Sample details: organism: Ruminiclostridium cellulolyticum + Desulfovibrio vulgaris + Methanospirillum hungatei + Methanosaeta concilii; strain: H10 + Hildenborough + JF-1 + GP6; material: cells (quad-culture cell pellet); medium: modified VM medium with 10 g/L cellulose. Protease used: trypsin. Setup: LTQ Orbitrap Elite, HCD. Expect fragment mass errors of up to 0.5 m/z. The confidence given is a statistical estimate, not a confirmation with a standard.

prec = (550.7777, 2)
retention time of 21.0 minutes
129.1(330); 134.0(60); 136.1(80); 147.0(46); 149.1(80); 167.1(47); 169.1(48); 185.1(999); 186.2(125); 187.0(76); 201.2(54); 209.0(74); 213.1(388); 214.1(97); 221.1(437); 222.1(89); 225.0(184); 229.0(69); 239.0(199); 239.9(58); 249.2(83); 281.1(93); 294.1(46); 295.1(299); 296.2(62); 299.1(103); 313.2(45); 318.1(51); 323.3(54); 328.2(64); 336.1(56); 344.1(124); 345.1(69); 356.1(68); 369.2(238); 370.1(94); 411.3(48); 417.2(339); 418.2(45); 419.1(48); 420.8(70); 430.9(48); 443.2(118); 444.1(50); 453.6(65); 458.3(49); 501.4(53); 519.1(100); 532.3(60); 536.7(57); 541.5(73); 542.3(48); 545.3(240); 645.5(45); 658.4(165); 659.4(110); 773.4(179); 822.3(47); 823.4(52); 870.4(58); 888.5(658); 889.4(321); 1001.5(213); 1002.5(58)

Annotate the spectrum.
ion	m/z
a2	185.1
y8	888.5
b2	213.1
y4	417.2
y8 iso1	889.4
y5	545.3
y9	1001.5
y7	773.4
y6	658.4
b4	443.2
y2	249.2
b3	328.2
y1	134.0
y9 iso1	1002.5
y8-H2O	870.4
y9(2+)	501.4
y4 iso1	418.2

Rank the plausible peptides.
VLDDIKPADD [99%]

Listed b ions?
b2, b3 and b4.

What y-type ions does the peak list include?
y1, y2, y4, y5, y6, y7, y8 and y9.